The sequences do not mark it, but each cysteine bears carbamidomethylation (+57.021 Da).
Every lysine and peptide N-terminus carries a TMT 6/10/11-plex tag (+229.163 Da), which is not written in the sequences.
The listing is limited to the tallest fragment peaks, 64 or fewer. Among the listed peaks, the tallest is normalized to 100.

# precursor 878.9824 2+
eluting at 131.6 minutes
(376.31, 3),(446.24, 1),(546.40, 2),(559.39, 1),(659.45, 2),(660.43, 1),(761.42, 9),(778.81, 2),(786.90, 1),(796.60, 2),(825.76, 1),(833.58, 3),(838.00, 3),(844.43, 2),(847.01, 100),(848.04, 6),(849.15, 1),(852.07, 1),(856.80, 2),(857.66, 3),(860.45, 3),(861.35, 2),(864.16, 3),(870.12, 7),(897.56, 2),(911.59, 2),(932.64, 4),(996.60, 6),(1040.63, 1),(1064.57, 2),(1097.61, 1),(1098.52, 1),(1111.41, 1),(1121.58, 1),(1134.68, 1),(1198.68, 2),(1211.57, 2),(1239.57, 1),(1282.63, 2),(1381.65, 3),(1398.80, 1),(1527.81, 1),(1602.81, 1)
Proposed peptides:
#1 ESISDVGFGM[Oxidation]LK [0.99]
Mods: oxidation on M10; Calculated mass: 1755.9483 Da; Precursor mass error: +1.1 ppm; Explained intensity: 21%; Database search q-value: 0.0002; From protein: Alkyldihydroxyacetonephosphate synthase, peroxisomal (Agps, Q8C0I1); Species: Mus musculus; Precursor neutral mass: 1755.950 Da; Residues whose order the peaks leave open: E1-I3, S4-D5, G7-F8, M10-L11
Ions assigned: {"b5": 761.42, "precursor-H2O^2": 870.12, "y7": 996.60, "b11": 1381.65, "b6": 860.45, "y1": 376.31, "y6": 897.56, "y9": 1198.68, "b8": 1064.57, "b6 iso1": 861.35, "b9": 1121.58}

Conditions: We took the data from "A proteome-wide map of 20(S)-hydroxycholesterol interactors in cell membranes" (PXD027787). The sample was prepared from Mus musculus. Conditions of this sample: strain: NIH3T3; material: cell lysate; extract: biotinylated 20(S)-hydroxycholesterol probe pulldown; method: TMT6plex labelling, real-time search. Proteins were subjected to digestion with trypsin. Precursor fragmentation: CID. Fragment masses are of low resolution, good to about 0.5 m/z.